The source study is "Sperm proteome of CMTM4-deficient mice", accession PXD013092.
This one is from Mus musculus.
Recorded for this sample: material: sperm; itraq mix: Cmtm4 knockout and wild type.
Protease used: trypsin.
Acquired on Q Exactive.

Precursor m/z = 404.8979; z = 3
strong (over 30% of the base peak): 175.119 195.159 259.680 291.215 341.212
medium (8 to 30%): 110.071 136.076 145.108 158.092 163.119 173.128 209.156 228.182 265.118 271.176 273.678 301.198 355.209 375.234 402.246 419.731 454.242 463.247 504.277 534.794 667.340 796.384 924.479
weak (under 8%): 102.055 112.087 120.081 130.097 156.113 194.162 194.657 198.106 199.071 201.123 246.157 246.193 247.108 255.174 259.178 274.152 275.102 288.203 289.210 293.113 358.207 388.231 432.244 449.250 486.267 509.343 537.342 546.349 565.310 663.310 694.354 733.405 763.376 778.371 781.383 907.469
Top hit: [iTRAQ4plex]-K[iTRAQ4plex]EYESLR
Reliability: confident
Also possible: -
Modifications: an iTRAQ 4-plex tag on the N-terminus and an iTRAQ 4-plex tag on K1
Mass error: -2.9 ppm
Intensity explained: 44%
Cleavages seen: 6 of 6
Precursor neutral mass: 1211.672 Da
Matched peaks:
Imm-E: 102.055
Imm-R-NH3: 112.087
Imm-Y: 136.076
tag ion: 145.108
y1-NH3: 158.092
y1: 175.119
b1++: 209.156
y2-NH3: 271.176
b2++: 273.678
y2: 288.203
b3++: 355.209
y3-NH3: 358.207
y3: 375.234
b4++: 419.731
b5-H2O++: 454.242
b5++: 463.247
y4-H2O: 486.267
y4: 504.277
b2: 546.349
y5: 667.340
y6-H2O: 778.371
y6: 796.384
b5-H2O: 907.469